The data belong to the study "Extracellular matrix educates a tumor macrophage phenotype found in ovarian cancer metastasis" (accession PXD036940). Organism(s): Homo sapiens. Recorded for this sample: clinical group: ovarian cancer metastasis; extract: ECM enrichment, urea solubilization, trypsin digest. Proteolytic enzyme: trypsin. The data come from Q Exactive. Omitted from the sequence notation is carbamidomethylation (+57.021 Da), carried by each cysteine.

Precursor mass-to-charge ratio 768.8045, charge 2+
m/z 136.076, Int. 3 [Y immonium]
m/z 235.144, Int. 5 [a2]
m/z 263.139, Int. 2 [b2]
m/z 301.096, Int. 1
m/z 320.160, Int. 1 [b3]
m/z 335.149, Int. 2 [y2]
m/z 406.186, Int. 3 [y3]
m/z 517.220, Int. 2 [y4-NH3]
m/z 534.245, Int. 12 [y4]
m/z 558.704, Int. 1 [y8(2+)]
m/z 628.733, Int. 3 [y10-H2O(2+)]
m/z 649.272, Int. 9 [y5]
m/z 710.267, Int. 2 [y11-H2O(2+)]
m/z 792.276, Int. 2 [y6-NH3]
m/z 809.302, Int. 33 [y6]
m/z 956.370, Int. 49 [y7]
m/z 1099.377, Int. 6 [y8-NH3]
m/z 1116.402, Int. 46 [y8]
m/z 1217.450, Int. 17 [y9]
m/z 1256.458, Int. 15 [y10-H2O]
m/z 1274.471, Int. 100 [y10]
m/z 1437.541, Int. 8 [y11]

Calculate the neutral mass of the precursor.
The expression (m/z − 1.00728) × 2 evaluates to 1535.594 Da.

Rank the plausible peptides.
VYGTCFCDQACR, very high

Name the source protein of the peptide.
Somatomedin-B and thrombospondin type-1 domain-containing protein (SBSPON, Q8IVN8), residues 46 to 57.

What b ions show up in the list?
b2 and b3.